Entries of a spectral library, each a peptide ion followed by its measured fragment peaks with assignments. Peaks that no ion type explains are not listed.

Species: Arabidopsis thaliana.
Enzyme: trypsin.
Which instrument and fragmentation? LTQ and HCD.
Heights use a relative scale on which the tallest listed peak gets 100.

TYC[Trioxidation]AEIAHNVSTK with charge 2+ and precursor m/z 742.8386
102.055 13 imm E
110.071 17 imm H
129.102 19 y1-H2O
130.086 10 y1-NH3
136.076 38 imm Y
147.112 31 y1
201.086 10 internal AE
209.104 5 internal AH
237.122 100 a2
248.159 25 y2
265.117 31 b2
323.144 7 internal AHN
335.191 77 y3
343.184 9 y6^2
352.080 29 internal C[Trioxidation]AE
378.702 7 y7^2
416.111 23 b3
422.213 12 internal AHNV
434.258 9 y4
435.245 52 y8^2
465.164 6 internal C[Trioxidation]AEI
487.150 24 b4
490.761 28 y9-H2O^2
499.765 59 y9^2
535.286 74 y10^2
548.302 25 y5
610.781 40 y11^2
616.188 23 b5
685.362 32 y6
756.399 97 y7
869.490 44 y8
998.520 19 y9
1220.547 15 y11
Estimated probability: 0.90

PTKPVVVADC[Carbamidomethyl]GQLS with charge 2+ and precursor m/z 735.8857
101.071 79 imm Q
106.050 10 y1
133.042 16 imm C(cam)
171.113 28 a2
199.108 34 b2
201.123 11 y2-H2O
219.134 72 y2
296.196 36 internal PVV
299.170 12 internal GQL
309.192 12 b3-H2O
327.202 100 b3
329.182 10 y3-H2O
346.117 45 internal C[Carbamidomethyl]GQ
347.099 18 internal ADC[Carbamidomethyl]
395.266 25 internal PVVV
424.291 12 internal KPVV
454.266 9 b9^2
459.199 21 internal C[Carbamidomethyl]GQL
461.141 21 internal DC[Carbamidomethyl]GQ
523.319 36 b5
534.281 14 b10^2
562.794 11 b11^2
581.329 13 internal PVVVAD
622.392 76 b6
626.820 42 b12^2
683.365 10 b13^2
721.461 79 b7
750.307 12 y7
792.492 28 b8
907.526 28 b9
1124.571 19 b11
1252.635 49 b12
Estimated probability: 0.99